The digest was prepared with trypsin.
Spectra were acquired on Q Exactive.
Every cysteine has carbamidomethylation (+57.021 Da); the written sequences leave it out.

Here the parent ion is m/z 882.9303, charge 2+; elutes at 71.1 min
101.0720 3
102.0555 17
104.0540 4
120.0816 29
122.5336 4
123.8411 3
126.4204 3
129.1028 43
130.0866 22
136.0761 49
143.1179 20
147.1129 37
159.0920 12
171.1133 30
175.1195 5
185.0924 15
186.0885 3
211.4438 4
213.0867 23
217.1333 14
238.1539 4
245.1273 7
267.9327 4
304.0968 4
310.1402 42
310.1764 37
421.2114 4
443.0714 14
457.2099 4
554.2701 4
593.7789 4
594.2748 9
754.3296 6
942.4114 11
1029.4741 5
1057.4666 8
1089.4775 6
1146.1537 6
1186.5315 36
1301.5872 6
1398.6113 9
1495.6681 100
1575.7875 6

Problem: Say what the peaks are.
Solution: y1 +K 147.1129, y2 +Y 310.1764, y5 +WEE 754.3296, y7 +ST 942.4114, y8 +F 1089.4775, y9 +P 1186.5315, y9 2+ 593.7789, y10 +D 1301.5872, y11 +P 1398.6113, y12 +P 1495.6681, b2 +GL 171.1133, y1-H2O 129.1028, y1-NH3 130.0866, y3-H2O 421.2114, a2 143.1179, internal-PD-CO 185.0924, internal-PD 213.0867, internal-PF-CO 217.1333, internal-PF 245.1273, internal-PPD 310.1402, internal-PDPF 457.2099, E immonium 102.0555, F immonium 120.0816, Y immonium 136.0761, W immonium 159.0920

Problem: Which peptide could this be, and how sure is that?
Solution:
#1 GLVPPDPFSTWEEYK	very strong